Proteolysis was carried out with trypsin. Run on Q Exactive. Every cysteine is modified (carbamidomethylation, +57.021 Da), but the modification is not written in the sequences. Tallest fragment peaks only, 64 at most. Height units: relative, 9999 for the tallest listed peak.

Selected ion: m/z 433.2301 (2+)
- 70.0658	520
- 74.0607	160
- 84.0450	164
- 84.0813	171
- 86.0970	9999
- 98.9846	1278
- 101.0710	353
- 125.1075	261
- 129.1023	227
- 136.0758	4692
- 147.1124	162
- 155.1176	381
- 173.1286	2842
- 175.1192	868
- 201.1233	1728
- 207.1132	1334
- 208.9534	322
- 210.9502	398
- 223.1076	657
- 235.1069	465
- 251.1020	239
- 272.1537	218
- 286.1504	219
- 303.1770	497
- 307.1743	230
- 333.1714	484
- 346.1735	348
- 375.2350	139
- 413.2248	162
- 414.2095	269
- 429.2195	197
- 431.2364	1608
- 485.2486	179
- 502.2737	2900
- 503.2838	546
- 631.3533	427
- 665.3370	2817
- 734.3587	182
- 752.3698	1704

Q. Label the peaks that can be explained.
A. y1 175.1192, y2 303.1770, y3 431.2364, y4 502.2737, y5 665.3370, y5²⁺ 333.1714, y6 752.3698, b2 201.1233, y2-NH3 286.1504, y3-H2O 413.2248, y3-NH3 414.2095, y4-NH3 485.2486, y6-H2O 734.3587, b3-H2O 346.1735, a2 173.1286, internal YA-CO 207.1132, internal SY-CO 223.1076, internal YA 235.1069, internal SY 251.1020, imm Q-NH3 84.0450, imm L/I 86.0970, imm Q 101.0710, imm Y 136.0758

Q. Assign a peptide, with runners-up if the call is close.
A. LSYAQQR (confident)

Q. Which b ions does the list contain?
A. b2.

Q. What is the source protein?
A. Probable non-ribosomal peptide synthetase (PA2402, Q9I179), residues 52 to 58.